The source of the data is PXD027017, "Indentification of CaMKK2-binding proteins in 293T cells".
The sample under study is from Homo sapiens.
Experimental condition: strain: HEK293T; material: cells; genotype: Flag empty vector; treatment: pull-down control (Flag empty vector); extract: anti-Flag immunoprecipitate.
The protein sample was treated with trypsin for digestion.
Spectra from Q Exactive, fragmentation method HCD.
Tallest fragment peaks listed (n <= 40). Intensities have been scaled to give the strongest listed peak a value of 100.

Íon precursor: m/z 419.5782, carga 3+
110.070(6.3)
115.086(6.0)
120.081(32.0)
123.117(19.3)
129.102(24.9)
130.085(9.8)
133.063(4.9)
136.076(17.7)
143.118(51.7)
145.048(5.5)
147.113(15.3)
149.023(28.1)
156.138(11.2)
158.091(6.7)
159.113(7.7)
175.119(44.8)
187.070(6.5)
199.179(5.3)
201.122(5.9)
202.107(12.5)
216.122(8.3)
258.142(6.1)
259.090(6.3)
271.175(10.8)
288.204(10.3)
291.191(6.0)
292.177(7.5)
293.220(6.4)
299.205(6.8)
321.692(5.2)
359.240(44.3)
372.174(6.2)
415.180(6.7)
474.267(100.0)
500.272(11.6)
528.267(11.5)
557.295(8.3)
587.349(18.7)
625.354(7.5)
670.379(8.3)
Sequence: [+57.0215]-LKEELIDAIR, probability 0.50; or LK[+57.0215]EELIDAIR, probability 0.20; or something else, probability 0.30
Same sequence; the site is what is uncertain.
Observed mass: 1255.713 Da
Identified fragments (first sequence):
175.119  y_1
288.204  y_2
359.240  y_3
474.267  y_4
587.349  y_5
299.205  b_2
557.295  b_4
670.379  b_5
158.091  y_1-NH3
271.175  y_2-NH3
143.118  a_1
187.070  int(DA)
258.142  int(KE)
259.090  int(EE)
372.174  int(EEL)
500.272  int(KEEL)